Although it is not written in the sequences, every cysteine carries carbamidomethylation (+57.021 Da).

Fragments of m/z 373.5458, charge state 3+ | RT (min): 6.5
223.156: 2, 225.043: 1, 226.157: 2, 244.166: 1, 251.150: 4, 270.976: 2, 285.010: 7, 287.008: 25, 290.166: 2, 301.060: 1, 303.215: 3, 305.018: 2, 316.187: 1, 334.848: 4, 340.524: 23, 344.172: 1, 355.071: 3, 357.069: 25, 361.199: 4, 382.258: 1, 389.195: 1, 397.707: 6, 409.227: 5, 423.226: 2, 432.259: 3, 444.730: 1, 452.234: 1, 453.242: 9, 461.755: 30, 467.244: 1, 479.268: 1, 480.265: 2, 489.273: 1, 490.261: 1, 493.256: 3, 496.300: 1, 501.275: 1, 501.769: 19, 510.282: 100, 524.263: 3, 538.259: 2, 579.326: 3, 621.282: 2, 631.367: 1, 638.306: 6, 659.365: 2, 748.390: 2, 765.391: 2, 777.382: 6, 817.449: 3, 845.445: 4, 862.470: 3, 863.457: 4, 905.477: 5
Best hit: VPKRNYWR - 99%
Monoisotopic mass: 1117.6145 Da
Intensity explained: 64%
Bond coverage: 6 of 7
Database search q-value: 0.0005
Protein's organism: Galleria mellonella
Order not fixed by the main ion series: W7-R8
Identified fragments:
223.156: 2 (none), 225.043: 1 (none), 226.157: 2 (internal PK), 244.166: 1 (none), 251.150: 4 (none), 270.976: 2 (none), 285.010: 7 (none), 287.008: 25 (none), 290.166: 2 (none), 301.060: 1 (none), 303.215: 3 (none), 305.018: 2 (none), 316.187: 1 (none), 334.848: 4 (none), 340.524: 23 (y7(3+)), 344.172: 1 (y2-NH3), 355.071: 3 (none), 357.069: 25 (none), 361.199: 4 (y2), 382.258: 1 (internal PKR), 389.195: 1 (y5-NH3(2+)), 397.707: 6 (y5(2+)), 409.227: 5 (none), 423.226: 2 (none), 432.259: 3 (none), 444.730: 1 (none), 452.234: 1 (none), 453.242: 9 (y6-NH3(2+)), 461.755: 30 (y6(2+)), 467.244: 1 (none), 479.268: 1 (none), 480.265: 2 (none), 489.273: 1 (none), 490.261: 1 (none), 493.256: 3 (none), 496.300: 1 (internal PKRN), 501.275: 1 (none), 501.769: 19 (y7-NH3(2+)), 510.282: 100 (y7(2+)), 524.263: 3 (y3), 538.259: 2 (none), 579.326: 3 (none), 621.282: 2 (y4-NH3), 631.367: 1 (none), 638.306: 6 (y4), 659.365: 2 (internal PKRNY), 748.390: 2 (none), 765.391: 2 (none), 777.382: 6 (y5-NH3), 817.449: 3 (none), 845.445: 4 (internal PKRNYW), 862.470: 3 (none), 863.457: 4 (none), 905.477: 5 (y6-NH3)

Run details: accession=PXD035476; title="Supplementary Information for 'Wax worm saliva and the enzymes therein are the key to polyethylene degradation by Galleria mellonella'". Sample origin: Galleria mellonella. Sample conditions: material: saliva; time: larva; medium: beeswax. Proteins were digested with trypsin. The mass spectrometer used for acquisition was Q Exactive HF.